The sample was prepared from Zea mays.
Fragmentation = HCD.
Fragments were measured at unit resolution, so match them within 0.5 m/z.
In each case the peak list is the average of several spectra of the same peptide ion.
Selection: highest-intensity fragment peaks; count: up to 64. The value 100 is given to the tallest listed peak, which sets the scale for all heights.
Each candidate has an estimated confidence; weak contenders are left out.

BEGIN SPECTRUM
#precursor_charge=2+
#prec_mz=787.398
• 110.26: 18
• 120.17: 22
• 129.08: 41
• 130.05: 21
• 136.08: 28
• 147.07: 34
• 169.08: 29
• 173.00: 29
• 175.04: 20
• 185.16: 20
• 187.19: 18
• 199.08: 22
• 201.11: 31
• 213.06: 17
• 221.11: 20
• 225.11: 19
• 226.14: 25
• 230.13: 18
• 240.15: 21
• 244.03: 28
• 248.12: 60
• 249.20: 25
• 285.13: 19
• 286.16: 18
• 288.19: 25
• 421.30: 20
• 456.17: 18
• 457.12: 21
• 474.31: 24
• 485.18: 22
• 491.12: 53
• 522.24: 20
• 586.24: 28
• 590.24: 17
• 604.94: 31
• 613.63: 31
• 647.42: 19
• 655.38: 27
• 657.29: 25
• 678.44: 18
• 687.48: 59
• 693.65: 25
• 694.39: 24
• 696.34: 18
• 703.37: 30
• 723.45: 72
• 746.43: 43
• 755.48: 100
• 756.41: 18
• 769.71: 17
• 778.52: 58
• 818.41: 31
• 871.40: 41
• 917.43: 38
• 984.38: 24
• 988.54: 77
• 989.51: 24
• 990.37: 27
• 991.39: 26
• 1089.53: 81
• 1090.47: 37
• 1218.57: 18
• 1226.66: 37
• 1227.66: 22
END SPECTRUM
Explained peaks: 147.07 is y1 +K; 248.12 is y2 +T; 491.12 is y4 +NE; 590.24 is y5 +V; 703.37 is y6 +L; 818.41 is y7 +D; 917.43 is y8 +V; 988.54 is y9 +A; 1089.53 is y10 +T; 1226.66 is y11 +H; 687.48 is y12(2+) +M(+15.99); 201.11 is b2 +SL; 485.18 is b4 +M(+15.99)H; 586.24 is b5 +T; 657.29 is b6 +A; 871.40 is b8 +VD; 984.38 is b9 +L; 129.08 is y1-H2O; 230.13 is y2-H2O; 457.12 is a4; 778.52 is precursor-H2O(2+); 989.51 is y9 isotope; 1090.47 is y10 isotope; 1227.66 is y11 isotope
Top hit: SLM(+15.99)HTAVDLVNETK
Confidence in the match: firm
Molecular formula: C66H112N18O24S | Explained intensity: 47% | Residues whose order the peaks leave open: S1-L2, N11-E12